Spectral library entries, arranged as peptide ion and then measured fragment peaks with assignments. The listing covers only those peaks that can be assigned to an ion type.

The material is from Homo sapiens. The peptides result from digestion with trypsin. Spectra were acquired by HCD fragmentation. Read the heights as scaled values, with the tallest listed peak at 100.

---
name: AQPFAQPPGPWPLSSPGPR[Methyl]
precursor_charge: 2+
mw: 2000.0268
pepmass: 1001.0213
mz_array: [183.079, 200.103, 217.134, 245.129, 297.155, 316.166, 416.228, 427.201, 440.262, 444.224, 515.262, 527.296, 535.263, 614.329, 626.300, 631.335, 643.316, 679.865, 901.475, 901.971, 1261.671, 1358.722, 1486.783]
intensity_array: [1, 4, 10, 11, 2, 12, 3, 3, 3, 32, 8, 2, 2, 2, 3, 2, 17, 75, 10, 13, 18, 100, 4]
ann: ["b2-NH3", "b2", "int. PF-CO", "int. PF", "b3", "int. PFA", "a4", "b4-NH3", "y4", "b4", "b5", "y5", "int. PPGPW", "y6", "b6-NH3", "y12^2", "b6", "y13^2", "y17^2", "y17^2 13C", "y12", "y13", "y14"]
Match confidence: confident, 99%

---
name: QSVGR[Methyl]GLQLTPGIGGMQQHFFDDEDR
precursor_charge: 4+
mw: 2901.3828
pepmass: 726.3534
mz_array: [242.150, 290.147, 411.732, 412.228, 419.189, 420.739, 468.276, 518.798, 534.213, 616.938, 649.244, 695.387, 712.411, 721.844, 722.096, 722.343, 754.310, 791.325, 791.821, 796.309, 823.440, 840.469, 847.861, 876.372, 916.393, 924.902, 936.523, 937.531, 943.379, 953.545, 975.425, 975.923, 1036.584, 1037.582, 1054.607, 1080.434, 1208.496]
intensity_array: [6, 6, 17, 11, 13, 6, 10, 22, 13, 24, 6, 13, 8, 12, 10, 18, 8, 23, 29, 19, 22, 14, 12, 24, 6, 100, 6, 6, 20, 9, 7, 9, 6, 9, 18, 15, 7]
ann: ["int. LQ", "y2", "b8-H2O^2", "b8-NH3^2", "y3", "b8^2", "b9-H2O^2", "b10-H2O^2", "y4", "y16^3", "y5", "b7-NH3", "b7", "prec-H2O^4", "prec-NH3^4", "prec-NH3^4 13C", "y12-NH3^2", "y13^2", "y13^2 13C", "y6", "b8-NH3", "b8", "y14^2", "y15^2", "y16-NH3^2", "y16^2", "b9-NH3", "b9-NH3 13C", "y7", "b9", "y17^2", "y17^2 13C", "b10-H2O", "b10-NH3", "b10", "y8", "y9"]
Match confidence: confident, 99%

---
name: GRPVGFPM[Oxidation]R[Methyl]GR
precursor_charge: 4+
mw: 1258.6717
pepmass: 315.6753
mz_array: [112.087, 120.081, 169.134, 175.119, 177.102, 197.104, 197.129, 201.632, 205.097, 214.130, 216.120, 232.140, 234.140, 243.153, 275.150, 291.677, 307.674, 311.183, 323.676, 365.211, 382.256, 393.722, 397.210, 410.251, 425.721, 439.278, 467.272]
intensity_array: [5, 98, 15, 3, 11, 33, 2, 2, 2, 21, 4, 6, 3, 7, 3, 100, 3, 6, 57, 9, 7, 35, 3, 4, 13, 12, 49]
ann: ["Imm-R-NH3", "Imm-F", "int. PV-CO", "y1", "int. GF-CO", "b2-NH3", "int. PV", "y3^2", "int. GF", "b2", "y5^3", "y2", "b5^2", "y4-CH4SO^2", "y4^2", "y5-CH4SO^2", "b6^2", "b3", "y5^2", "y6-CH4SO^2", "a4", "y7-CH4SO^2", "y6^2", "b4", "y7^2", "a5", "b5"]
Match confidence: confident, 98%

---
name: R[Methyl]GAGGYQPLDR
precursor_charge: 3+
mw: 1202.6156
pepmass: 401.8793
mz_array: [84.045, 86.097, 101.071, 112.087, 129.066, 136.076, 175.119, 183.149, 211.143, 250.645, 273.118, 288.648, 290.146, 305.670, 356.204, 385.230, 413.225, 482.271, 483.254, 500.282, 548.293, 576.288, 611.315, 628.335, 676.352, 704.346]
intensity_array: [37, 39, 27, 1, 7, 87, 24, 5, 4, 15, 3, 1, 7, 5, 5, 10, 78, 2, 6, 100, 31, 37, 16, 2, 5, 7]
ann: ["Imm-Q-NH3", "Imm-L/I", "Imm-Q", "Imm-R-NH3", "int. GA", "Imm-Y", "y1", "int. PL-CO", "int. PL", "y4^2", "y2-NH3", "b6^2", "y2", "y5-H2O^2", "b4", "a5", "b5", "y4-H2O", "y4-NH3", "y4", "a6", "b6", "y5-NH3", "y5", "a7", "b7"]
Match confidence: confident, 99%